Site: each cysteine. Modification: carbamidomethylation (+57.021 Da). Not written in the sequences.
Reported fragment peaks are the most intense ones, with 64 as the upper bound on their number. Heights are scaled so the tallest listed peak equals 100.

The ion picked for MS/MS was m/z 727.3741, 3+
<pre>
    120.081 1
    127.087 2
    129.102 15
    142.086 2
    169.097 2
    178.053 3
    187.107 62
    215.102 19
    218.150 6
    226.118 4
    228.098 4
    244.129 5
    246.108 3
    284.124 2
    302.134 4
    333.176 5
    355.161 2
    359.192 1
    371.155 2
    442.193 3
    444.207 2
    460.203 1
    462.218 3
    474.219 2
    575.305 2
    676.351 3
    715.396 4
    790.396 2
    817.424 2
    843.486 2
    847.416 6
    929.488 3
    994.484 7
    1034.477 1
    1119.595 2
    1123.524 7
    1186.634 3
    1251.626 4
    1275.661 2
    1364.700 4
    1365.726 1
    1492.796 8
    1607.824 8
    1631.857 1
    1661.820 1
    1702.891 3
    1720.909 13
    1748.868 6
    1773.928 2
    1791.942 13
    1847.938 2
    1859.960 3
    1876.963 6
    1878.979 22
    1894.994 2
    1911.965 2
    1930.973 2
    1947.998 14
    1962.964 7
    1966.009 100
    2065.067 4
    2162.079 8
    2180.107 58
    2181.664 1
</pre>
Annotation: 218.150 y2 +KA; 333.176 y3 +D; 462.218 y4 +E; 575.305 y5 +L; 676.351 y6 +T; 790.396 y7 +N; 847.416 y8 +G; 994.484 y9 +F; 1123.524 y10 +E; 1251.626 y11 +K; 1364.700 y12 +L; 1492.796 y13 +K; 1607.824 y14 +D; 1720.909 y15 +L; 1791.942 y16 +A; 1878.979 y17 +S; 1966.009 y18 +S; 2065.067 y19 +V; 215.102 b2 +DV; 302.134 b3 +S; 460.203 b5 +SA; 929.488 b9; 1186.634 b11 +KE; 1847.938 b17; 1962.964 b18 +D; 444.207 y4-H2O; 1702.891 y15-H2O; 1773.928 y16-H2O; 1947.998 y18-H2O; 284.124 b3-H2O; 371.155 b4-H2O; 442.193 b5-H2O; 187.107 a2; 2180.107 precursor; 228.098 internal SSA-H2O; 244.129 internal DK; 246.108 internal SSA; 359.192 internal SSAL; 120.081 imm. F
Candidate peptides:
#1 DVSSALDKLKEFGNTLEDKA (prob. 99%)
PTMs: none; Elemental formula: C94H154N24O35; Mass error: -0.2 ppm; Bonds covered: 18 of 19; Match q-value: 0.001; Observed mass: 2179.100 Da; Order not shown by the fragments: K19-A20

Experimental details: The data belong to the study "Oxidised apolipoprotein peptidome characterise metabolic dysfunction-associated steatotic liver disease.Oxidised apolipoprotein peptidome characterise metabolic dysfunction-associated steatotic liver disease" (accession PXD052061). This sample is of Homo sapiens origin. Sample details: material: serum. Data were acquired on peptides that had not been treated with a protease. The instrument in this experiment was Q Exactive.